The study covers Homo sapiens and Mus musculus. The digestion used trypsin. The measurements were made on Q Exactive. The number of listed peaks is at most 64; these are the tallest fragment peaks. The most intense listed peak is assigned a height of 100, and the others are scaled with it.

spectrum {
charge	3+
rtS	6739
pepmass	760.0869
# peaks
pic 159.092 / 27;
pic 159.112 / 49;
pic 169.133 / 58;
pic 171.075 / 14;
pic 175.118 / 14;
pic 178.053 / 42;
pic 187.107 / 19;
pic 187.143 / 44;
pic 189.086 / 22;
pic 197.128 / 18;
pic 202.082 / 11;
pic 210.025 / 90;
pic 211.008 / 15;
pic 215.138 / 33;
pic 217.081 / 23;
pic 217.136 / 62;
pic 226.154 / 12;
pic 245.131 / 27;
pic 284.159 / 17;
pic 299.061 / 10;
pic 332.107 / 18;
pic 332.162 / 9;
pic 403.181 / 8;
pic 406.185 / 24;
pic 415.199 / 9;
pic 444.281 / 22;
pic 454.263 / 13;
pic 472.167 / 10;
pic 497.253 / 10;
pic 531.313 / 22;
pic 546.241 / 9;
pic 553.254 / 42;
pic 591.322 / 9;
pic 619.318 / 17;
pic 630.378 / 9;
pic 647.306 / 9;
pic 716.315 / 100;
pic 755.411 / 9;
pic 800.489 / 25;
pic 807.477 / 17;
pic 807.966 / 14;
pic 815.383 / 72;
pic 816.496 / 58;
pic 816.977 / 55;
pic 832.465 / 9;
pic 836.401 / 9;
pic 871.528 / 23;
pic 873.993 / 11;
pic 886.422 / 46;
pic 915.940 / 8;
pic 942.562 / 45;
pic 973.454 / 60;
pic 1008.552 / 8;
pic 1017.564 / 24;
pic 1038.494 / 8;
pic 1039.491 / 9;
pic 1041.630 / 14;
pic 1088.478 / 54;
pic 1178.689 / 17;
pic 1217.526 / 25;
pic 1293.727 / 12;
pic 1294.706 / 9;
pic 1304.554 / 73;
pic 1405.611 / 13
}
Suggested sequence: LMSTVDPKLN[Deamidated]HVAAGLVSPSLK (95%)
Mods: deamidation on N10 | Elemental formula: C101H172N26O31S | Calculated monoisotopic mass: 2277.2403 Da | Mass error: -0.6 ppm | Explained intensity: 27% | Bond coverage: 13 of 21
Annotated peaks: {"444.281": "y4", "531.313": "y5", "630.378": "y6", "800.489": "y8", "871.528": "y9", "942.562": "y10", "1041.630": "y11", "1178.689": "y12", "1293.727": "y13", "873.993": "y17²⁺", "1017.564": "y20²⁺", "245.131": "b2", "332.162": "b3", "647.306": "b6", "619.318": "b11²⁺", "807.477": "y16-H2O²⁺", "807.966": "y16-NH3²⁺", "1008.552": "y20-H2O²⁺", "415.199": "b4-H2O", "217.136": "a2", "284.159": "internal-VSP", "403.181": "internal-STVD", "454.263": "internal-DPKL", "591.322": "internal-PKLN[Deamidated]H"}